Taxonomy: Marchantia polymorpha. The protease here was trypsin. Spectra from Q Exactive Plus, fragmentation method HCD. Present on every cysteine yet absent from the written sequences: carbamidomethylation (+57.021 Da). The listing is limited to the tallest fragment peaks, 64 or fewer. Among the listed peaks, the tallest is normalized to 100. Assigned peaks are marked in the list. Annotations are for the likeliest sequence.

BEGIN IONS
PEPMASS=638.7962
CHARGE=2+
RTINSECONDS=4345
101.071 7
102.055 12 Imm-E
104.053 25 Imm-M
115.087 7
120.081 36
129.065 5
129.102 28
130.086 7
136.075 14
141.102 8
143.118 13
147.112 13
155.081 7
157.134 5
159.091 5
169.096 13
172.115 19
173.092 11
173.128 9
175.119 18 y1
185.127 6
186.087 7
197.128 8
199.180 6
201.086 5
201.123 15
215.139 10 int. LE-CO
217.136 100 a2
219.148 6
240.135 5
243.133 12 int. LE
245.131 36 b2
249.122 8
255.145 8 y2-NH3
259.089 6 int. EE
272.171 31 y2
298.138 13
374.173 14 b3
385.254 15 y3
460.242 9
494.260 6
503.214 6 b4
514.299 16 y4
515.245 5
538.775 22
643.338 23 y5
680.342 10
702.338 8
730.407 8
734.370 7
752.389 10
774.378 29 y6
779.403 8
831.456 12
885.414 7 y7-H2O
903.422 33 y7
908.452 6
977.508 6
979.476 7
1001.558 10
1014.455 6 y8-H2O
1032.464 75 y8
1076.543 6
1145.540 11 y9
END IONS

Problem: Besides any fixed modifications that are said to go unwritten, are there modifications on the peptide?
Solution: Yes. Mods: deamidation on Q6.

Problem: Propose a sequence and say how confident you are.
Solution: MLEEMQ[Deamidated]EIPR [99%]